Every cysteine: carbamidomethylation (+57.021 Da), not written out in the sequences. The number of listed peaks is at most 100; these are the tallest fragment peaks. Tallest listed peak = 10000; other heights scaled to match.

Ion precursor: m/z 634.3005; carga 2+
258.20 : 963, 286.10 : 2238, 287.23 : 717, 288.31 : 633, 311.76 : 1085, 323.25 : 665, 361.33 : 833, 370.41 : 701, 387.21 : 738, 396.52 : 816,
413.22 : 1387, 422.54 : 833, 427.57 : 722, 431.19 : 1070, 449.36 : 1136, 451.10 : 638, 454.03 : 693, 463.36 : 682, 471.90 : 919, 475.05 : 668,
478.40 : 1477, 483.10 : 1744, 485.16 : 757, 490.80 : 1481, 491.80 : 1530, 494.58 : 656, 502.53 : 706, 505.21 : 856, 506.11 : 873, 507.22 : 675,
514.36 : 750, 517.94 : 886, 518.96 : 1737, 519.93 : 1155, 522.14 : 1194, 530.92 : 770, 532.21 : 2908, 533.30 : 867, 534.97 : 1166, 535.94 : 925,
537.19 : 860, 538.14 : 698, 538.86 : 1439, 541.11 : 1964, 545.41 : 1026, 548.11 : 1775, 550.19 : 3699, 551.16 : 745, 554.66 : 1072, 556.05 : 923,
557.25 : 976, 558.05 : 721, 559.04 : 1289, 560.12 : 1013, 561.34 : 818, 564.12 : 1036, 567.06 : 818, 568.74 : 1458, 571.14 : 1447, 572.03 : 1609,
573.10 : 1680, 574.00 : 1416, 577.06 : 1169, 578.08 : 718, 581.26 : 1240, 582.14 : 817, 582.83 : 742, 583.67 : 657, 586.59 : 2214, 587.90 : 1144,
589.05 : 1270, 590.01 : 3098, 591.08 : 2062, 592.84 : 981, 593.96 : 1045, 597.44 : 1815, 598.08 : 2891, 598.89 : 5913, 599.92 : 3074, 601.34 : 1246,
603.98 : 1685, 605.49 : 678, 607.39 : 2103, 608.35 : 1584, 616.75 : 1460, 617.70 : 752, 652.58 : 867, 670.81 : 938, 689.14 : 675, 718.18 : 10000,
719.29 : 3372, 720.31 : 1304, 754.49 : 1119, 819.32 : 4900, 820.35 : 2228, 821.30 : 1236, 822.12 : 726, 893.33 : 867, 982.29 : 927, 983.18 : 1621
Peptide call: DGLYTPGM(ox)ELR, 95%
Theoretical neutral mass: 1266.5914 Da
Error: -3.9 ppm
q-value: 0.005
Species: Pseudomonas putida
Ion assignments: 258.20: a3, 286.10: b3, 431.19: b4-H2O, 532.21: b5-H2O, 533.30: b5-H2O 13C, 550.19: b5, 551.16: b5 13C, 564.12: y4, 718.18: y6, 719.29: y6 13C, 819.32: y7, 820.35: y7 13C, 982.29: y8

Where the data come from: Species of origin: Pseudomonas putida KT2440. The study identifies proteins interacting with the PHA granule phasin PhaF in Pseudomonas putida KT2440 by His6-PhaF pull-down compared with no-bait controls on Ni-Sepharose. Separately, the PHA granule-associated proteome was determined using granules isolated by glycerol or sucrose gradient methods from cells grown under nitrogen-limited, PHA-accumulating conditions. The sample: strain: KT2440; material: PHA granules; medium: M63 nitrogen-limited minimal medium with 15 mM sodium octanoate; time: 24 hours; extract: glycerol gradient granule isolation. Enzymatic digestion was performed using trypsin. Fragmentation was carried out by CID, with LTQ Orbitrap Velos as the instrument. Fragments were measured at unit resolution, so match them within 0.5 m/z.